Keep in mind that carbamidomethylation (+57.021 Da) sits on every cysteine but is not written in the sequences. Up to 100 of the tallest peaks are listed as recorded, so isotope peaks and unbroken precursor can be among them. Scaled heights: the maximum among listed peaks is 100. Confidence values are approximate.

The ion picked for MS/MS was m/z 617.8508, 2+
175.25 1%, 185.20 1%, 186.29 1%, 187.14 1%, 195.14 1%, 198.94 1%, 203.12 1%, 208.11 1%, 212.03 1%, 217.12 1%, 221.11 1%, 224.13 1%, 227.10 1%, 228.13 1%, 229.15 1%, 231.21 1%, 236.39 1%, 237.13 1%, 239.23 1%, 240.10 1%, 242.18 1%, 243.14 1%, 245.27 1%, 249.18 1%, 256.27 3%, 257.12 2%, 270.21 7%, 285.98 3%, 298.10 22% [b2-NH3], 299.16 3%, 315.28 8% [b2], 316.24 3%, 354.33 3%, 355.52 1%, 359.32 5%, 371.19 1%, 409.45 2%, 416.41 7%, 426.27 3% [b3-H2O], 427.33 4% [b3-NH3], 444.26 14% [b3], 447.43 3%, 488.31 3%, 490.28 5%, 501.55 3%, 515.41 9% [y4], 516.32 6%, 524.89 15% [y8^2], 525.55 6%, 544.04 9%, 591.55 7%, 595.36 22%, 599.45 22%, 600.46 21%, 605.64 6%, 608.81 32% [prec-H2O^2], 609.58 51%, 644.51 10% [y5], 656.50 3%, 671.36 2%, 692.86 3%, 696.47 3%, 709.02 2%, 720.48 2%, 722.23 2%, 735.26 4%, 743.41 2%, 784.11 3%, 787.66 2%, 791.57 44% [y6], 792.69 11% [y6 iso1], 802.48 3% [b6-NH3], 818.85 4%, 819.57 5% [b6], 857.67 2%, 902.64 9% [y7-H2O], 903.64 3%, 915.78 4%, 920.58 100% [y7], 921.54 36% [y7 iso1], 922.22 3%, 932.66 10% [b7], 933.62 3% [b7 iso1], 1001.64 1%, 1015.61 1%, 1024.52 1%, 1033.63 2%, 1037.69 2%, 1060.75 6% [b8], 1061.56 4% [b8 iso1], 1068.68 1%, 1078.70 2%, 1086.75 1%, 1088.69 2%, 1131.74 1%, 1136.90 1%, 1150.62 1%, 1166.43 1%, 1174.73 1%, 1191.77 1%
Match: WKEFEVIKR
Confidence: secure
Other candidates: none found
Calculated mass: 1233.6870 Da
Bonds covered: 8 of 8
Protein: DUF2188 domain-containing protein (NWMN_2406, A0A0H3KIU5)
Position in protein: 36-44
Observed mass: 1233.687 Da
Order not fixed by the main ion series: none

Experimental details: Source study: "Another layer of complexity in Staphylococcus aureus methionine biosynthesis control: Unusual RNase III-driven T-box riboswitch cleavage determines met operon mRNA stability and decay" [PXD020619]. Sample origin: Staphylococcus aureus subsp. aureus str. Newman. Experimental condition: strain: Newman; material: cells; medium: chemically defined medium without methionine; treatment: methionine addition after methionine deprivation; dose: 10 mM methionine. The protease here was trypsin. Expect fragment mass errors of up to 0.5 m/z.